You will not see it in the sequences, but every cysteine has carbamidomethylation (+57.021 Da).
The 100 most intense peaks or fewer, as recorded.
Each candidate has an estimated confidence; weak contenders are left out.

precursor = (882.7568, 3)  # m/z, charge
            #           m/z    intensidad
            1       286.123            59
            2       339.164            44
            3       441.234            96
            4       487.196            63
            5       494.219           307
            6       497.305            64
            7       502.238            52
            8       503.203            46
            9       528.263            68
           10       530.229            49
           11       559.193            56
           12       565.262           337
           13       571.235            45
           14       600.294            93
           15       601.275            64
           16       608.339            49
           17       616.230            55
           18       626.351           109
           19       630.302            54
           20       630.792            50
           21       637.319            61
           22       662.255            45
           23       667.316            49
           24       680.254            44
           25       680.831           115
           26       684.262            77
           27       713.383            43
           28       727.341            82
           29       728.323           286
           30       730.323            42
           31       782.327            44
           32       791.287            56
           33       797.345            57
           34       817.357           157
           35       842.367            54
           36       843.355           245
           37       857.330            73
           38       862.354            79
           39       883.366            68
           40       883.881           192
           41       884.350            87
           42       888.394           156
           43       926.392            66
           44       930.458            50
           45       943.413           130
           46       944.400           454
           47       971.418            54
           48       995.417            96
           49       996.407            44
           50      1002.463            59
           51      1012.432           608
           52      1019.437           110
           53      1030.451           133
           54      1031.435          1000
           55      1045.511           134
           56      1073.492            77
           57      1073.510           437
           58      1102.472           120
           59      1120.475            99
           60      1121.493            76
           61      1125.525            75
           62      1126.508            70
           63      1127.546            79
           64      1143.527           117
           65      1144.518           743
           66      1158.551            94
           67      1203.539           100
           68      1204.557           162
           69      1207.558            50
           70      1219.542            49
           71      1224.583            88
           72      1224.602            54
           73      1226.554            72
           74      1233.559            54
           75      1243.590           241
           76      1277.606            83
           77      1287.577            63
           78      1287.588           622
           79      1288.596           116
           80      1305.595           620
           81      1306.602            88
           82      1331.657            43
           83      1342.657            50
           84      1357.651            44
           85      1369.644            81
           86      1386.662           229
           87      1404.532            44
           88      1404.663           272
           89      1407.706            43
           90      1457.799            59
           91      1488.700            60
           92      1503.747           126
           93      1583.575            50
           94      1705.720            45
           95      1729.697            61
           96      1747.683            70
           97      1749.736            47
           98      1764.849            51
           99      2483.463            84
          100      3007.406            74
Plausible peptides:
1. GKPTLESSSDAMTVVLSTD(-h2o)YANSYK (low, 40%)
2. GKPTLESSSDAMTVVLST(-h2o)DYANSYK (very low, 25%)
3. GKPTLESSSDAMTVVLSTDYANS(-h2o)YK (very low, 20%)
The site of the modification is ambiguous.
Marked peaks, assuming the first:
- 842.367: y7
- 943.413: y8
- 1030.451: y9
- 1143.527: y10
- 497.305: b5
- 626.351: b6
- 713.383: b7
- 1002.463: b10
- 1073.510: b11
- 1204.557: b12
- 1305.595: b13
- 1404.663: b14
- 1503.747: b15
- 1125.525: b22^2
- 494.219: y4-NH3
- 565.262: y5-NH3
- 727.341: y6-H2O
- 728.323: y6-NH3
- 926.392: y8-NH3
- 1012.432: y9-H2O
- 1126.508: y10-NH3
- 1224.583: y11-H2O
- 608.339: b6-H2O
- 1287.588: b13-H2O
- 1386.662: b14-H2O
- 1045.511: a11
- 1277.606: a13
- 441.234: int. PTLE
- 528.263: int. PTLES
- 1288.596: b13-H2O isotope
- 1306.602: b13 isotope

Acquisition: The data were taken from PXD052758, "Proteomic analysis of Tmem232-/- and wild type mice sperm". Taxon: Mus musculus. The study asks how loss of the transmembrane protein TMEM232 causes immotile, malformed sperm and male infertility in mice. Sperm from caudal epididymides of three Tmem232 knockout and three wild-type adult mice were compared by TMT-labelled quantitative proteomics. The protein sample was treated with trypsin for digestion. Recorded on timsTOF Pro. Peaks come from MaxQuant's processed lists, in which most multiply charged fragments are given as 1+.